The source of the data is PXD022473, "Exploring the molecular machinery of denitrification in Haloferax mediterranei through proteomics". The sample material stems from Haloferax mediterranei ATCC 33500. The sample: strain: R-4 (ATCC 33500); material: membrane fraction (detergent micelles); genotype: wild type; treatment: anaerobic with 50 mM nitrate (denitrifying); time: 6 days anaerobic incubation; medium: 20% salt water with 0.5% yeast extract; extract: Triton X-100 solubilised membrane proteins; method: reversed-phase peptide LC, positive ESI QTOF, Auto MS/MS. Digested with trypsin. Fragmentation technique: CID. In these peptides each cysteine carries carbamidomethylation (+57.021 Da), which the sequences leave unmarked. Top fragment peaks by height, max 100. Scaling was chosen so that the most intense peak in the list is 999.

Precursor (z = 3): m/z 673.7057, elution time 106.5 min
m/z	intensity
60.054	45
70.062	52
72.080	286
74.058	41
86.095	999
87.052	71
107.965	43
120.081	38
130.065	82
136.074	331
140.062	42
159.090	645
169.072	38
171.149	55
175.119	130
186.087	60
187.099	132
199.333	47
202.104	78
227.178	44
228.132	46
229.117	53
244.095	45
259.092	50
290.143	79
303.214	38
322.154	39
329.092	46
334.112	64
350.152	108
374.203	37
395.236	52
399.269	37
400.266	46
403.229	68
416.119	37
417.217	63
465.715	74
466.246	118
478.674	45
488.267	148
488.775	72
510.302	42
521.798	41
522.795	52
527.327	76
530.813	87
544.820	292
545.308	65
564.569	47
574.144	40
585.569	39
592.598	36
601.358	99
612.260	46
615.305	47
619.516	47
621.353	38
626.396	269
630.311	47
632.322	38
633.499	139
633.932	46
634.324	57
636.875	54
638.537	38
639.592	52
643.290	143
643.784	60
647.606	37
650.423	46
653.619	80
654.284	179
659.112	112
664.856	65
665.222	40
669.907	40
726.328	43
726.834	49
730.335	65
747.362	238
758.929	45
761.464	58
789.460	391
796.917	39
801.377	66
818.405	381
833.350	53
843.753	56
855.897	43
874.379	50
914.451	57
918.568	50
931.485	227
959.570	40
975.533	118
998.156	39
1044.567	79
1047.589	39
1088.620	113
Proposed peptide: RALSVVYWLLANETLDR 0.99
Formula: C92H147N25O26; Precursor mass error: +0.2 ppm; Share of listed intensity explained: 61%; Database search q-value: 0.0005; Neutral mass: 2018.095 Da; Order not fixed by the main ion series: R1-V5, N12-T14
Matched peaks: 175.119 [y1], 290.143 [y2], 403.229 [y3], 747.362 [y6], 818.405 [y7], 931.485 [y8], 466.246 [y8(2+)], 1044.567 [y9], 522.795 [y9(2+)], 527.327 [b5], 626.396 [b6], 789.460 [b7], 395.236 [b7(2+)], 975.533 [b8], 488.267 [b8(2+)], 1088.620 [b9], 544.820 [b9(2+)], 601.358 [b10(2+)], 636.875 [b11(2+)], 615.305 [y5-H2O], 730.335 [y6-NH3], 801.377 [y7-NH3], 914.451 [y8-NH3], 510.302 [b5-NH3], 761.464 [a7], 186.087 [int(AN)], 229.117 [int(LD)], 322.154 [int(YW-CO)], 350.152 [int(YW)], 72.080 [immonium V], 86.095 [immonium L/I], 136.074 [immonium Y], 159.090 [immonium W]